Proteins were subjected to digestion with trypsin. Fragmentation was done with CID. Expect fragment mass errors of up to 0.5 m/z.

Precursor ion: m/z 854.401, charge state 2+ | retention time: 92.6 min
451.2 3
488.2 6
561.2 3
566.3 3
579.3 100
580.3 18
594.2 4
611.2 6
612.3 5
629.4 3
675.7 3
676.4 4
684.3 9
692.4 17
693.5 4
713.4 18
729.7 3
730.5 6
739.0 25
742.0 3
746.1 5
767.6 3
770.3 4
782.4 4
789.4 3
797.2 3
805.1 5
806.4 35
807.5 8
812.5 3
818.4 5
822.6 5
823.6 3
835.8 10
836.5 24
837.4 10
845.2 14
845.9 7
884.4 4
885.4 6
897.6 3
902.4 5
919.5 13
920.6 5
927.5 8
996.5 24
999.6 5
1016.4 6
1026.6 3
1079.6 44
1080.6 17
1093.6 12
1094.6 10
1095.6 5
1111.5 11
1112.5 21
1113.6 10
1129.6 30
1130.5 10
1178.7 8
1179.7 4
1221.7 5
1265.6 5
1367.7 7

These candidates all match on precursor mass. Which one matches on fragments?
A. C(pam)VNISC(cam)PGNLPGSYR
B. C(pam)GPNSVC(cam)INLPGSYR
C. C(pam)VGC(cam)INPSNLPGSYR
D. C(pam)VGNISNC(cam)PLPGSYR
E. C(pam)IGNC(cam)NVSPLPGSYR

B. Matched b and y ion counts: 9 for A, 14 for B, 7 for C, 7 for D and 8 for E.

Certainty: 90%
Fragment ions: 561.2 y5-H2O; 579.3 y5; 580.3 y5 isotope; 611.2 b6-H2O; 629.4 b6; 692.4 y6; 693.5 y6 isotope; 739.0 y13²⁺; 806.4 y7; 807.5 y7 isotope; 845.2 precursor-H2O²⁺; 884.4 b8-H2O; 885.4 b8-NH3; 902.4 b8; 919.5 y8; 920.6 y8 isotope; 1016.4 b9; 1079.6 y9; 1080.6 y9 isotope; 1111.5 b10-H2O; 1112.5 b10-NH3; 1113.6 b10-NH3 isotope; 1129.6 b10; 1130.5 b10 isotope; 1178.7 y10; 1179.7 y10 isotope